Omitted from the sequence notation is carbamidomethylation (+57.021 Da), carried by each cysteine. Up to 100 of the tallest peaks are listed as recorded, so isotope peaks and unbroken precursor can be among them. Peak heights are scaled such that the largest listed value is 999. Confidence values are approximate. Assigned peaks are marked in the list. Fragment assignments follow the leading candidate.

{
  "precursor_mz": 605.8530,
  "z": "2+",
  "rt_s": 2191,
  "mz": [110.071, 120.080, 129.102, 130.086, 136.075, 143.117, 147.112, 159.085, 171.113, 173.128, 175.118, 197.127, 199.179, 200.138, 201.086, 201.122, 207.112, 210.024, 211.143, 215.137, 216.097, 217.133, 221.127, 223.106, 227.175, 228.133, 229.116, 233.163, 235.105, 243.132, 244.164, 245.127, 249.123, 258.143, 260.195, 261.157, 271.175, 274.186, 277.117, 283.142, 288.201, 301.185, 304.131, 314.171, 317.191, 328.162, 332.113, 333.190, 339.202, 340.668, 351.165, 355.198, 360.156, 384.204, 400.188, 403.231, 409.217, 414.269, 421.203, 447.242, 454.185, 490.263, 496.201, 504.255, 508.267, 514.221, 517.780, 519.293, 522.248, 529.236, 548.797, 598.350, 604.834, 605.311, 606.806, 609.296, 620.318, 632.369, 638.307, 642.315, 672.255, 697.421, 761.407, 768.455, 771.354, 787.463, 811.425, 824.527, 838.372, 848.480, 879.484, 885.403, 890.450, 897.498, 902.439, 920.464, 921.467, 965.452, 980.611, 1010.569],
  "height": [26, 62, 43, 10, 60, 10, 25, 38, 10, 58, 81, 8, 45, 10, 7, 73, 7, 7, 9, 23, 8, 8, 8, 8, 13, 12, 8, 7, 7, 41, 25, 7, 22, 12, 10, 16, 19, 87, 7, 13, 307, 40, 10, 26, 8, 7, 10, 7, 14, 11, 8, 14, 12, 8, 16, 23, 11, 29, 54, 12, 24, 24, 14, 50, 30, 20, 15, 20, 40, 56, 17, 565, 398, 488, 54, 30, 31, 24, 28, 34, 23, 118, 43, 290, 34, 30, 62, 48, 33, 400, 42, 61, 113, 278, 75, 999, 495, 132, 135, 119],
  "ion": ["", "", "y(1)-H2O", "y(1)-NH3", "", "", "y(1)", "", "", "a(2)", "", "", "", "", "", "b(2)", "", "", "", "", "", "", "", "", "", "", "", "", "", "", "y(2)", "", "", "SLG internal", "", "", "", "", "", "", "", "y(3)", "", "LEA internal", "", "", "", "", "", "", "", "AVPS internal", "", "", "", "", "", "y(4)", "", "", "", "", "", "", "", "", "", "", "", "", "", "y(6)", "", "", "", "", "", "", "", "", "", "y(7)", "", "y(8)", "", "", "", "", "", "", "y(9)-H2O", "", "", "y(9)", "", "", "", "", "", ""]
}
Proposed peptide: SLLEAVPSLGPK (prob. 0.99)
Mods: none
Elemental formula: C55H95N13O17
Calculated monoisotopic mass: 1209.6969 Da
Precursor mass error: -4.5 ppm
Intensity explained: 23%
Source protein: cyclin-dependent kinase (PPAR00522_LOCUS14842, A0A7S0YK75)
Order not fixed by the main ion series: S1-L2, P7-S8

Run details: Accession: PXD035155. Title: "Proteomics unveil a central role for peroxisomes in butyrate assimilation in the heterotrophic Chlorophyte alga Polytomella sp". Sampled organism(s): Polytomella sp. SAG 198.80. The sample: strain: SAG 198.80; material: cells; medium: HAP medium with acetate (1 gC/L); time: exponential growth phase. The digestion used trypsin. For these measurements the instrument was Q Exactive HF.